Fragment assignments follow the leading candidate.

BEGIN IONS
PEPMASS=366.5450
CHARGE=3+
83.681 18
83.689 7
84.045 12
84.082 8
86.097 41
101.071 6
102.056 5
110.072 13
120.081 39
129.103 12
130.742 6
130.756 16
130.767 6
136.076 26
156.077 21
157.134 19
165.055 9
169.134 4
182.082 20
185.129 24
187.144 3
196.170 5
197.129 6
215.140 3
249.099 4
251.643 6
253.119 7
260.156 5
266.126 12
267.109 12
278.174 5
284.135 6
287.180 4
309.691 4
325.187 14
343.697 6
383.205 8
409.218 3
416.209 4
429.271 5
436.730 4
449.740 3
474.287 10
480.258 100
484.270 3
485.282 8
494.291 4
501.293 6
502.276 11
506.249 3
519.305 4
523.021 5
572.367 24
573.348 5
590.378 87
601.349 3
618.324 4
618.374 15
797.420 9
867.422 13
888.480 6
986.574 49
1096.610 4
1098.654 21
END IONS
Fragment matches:
m/z 84.05: immonium Q-NH3
m/z 84.08: immonium K-NH3
m/z 101.07: immonium Q
m/z 110.07: immonium H
m/z 120.08: immonium F
m/z 156.08: y1
m/z 251.64: b4-NH3++
m/z 260.16: b4++
m/z 266.13: y2-H2O
m/z 267.11: y2-NH3
m/z 284.14: y2
m/z 309.69: b5++
m/z 325.19: internal PVQ
m/z 383.21: y3
m/z 480.26: y4
m/z 501.29: b4-H2O
m/z 502.28: b4-NH3
m/z 519.31: b4
m/z 590.38: a5
m/z 601.35: b5-NH3
m/z 618.37: b5
Top hit: KRFSVPVQH 99%
Elemental formula: C50H80N16O12; Precursor error: -0.9 ppm; Bond coverage: 5 of 8; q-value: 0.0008; Source protein: Copine-1 (CPNE1, Q99829); Location: 190-198; Species: Homo sapiens; Observed mass: 1096.613 Da; Order taken from the database: K1-S4

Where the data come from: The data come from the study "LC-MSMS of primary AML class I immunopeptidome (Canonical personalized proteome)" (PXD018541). Sample: Homo sapiens. Conditions of this sample: material: xenograft tumor from NSG mouse; clinical group: acute myeloid leukemia; extract: MHC class I peptides. Which protease was used? None; the peptides were measured undigested. The mass spectrometer used for acquisition was Q Exactive HF.